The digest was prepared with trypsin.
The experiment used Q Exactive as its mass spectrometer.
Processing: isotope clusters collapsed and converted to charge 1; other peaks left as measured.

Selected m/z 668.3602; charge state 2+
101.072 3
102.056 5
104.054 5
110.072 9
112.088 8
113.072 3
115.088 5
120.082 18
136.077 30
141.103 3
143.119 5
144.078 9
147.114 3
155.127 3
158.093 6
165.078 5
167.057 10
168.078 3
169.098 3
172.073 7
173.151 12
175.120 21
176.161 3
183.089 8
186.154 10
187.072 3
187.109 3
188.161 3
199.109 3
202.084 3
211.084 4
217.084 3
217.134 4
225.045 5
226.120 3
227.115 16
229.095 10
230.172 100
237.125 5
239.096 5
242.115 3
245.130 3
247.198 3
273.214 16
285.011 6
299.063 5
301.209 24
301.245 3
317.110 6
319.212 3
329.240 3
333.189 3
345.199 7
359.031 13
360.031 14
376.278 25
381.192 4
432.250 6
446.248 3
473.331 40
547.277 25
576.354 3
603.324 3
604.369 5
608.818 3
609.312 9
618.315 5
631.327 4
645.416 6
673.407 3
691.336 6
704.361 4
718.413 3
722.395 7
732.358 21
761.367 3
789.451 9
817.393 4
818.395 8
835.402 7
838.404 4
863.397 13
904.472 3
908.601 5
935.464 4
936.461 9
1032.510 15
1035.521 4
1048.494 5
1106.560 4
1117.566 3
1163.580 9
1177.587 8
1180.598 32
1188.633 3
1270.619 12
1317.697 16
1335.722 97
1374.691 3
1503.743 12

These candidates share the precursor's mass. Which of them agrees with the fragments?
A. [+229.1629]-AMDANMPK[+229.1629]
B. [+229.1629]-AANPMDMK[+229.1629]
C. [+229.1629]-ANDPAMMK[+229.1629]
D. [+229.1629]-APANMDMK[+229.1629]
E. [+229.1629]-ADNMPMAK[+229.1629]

A
Matched b and y ions per candidate: 13 for A, 3 for B, 3 for C, 3 for D and 3 for E.

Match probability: 99%
Peak labels: 376.278 [y1+] | 473.331 [y2+] | 604.369 [y3+] | 718.413 [y4+] | 789.451 [y5+] | 904.472 [y6+] | 1035.521 [y7+] | 301.209 [b1+] | 432.250 [b2+] | 547.277 [b3+] | 618.315 [b4+] | 732.358 [b5+] | 863.397 [b6+] | 273.214 [a1+] | 704.361 [a5+] | 835.402 [a6+] | 1335.722 [parent+] | 104.054 [immonium M] | 230.172 [whole tag]